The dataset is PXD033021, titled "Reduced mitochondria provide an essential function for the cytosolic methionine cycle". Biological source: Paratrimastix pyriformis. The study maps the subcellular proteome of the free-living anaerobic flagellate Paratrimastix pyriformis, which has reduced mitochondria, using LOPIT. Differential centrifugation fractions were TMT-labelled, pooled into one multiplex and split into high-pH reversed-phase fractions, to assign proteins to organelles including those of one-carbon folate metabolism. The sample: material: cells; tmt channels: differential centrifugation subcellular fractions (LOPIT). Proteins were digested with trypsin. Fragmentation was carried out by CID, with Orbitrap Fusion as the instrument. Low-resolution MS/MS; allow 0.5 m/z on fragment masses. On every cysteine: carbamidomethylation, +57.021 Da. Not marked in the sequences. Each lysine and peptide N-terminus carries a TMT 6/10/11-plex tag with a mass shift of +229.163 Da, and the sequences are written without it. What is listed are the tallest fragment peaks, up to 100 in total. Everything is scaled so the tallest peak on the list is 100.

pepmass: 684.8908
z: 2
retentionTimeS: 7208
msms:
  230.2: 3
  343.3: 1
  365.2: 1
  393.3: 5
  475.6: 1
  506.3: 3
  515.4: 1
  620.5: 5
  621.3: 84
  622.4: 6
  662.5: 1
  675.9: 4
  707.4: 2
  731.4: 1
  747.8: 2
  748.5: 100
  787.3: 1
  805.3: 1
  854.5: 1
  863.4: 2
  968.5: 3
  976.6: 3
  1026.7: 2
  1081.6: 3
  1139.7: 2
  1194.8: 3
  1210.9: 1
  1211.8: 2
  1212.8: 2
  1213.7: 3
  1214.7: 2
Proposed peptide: YIDPSYLIR
Estimated confidence: confident, 99%
Elemental formula: C62[13C]4H102N13[15N]O17 | Theoretical neutral mass: 1367.7652 Da | Mass error: +1.4 ppm | Intensity explained: 85% | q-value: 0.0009 | Order not shown by the fragments: P4-Y6
Fragment annotation: 393.3 = b1, 506.3 = b2, 621.3 = b3, 622.4 = b3 isotope, 675.9 = prec-H2O²⁺, 748.5 = y6, 968.5 = b6, 976.6 = y8, 1081.6 = b7, 1194.8 = b8